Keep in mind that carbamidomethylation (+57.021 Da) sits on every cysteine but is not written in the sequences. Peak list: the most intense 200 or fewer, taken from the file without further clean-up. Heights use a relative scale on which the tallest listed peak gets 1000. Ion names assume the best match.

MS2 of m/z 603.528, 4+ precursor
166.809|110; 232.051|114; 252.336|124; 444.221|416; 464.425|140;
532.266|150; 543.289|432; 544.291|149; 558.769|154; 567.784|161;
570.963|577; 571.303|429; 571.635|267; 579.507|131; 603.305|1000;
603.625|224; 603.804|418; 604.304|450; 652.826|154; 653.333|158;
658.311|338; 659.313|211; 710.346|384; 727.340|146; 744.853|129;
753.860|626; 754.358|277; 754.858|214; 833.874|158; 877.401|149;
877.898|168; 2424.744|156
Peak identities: none made
Best hit: no reliable match

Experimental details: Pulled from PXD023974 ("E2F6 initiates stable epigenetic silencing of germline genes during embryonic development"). The sample comes from Mus musculus. Experimental condition: strain: E14TG2a embryonic stem cells; material: nuclear extract; genotype: control (no tagged E2F6); treatment: anti-HA immunoprecipitation. Mass spectrometer used: Q Exactive Plus.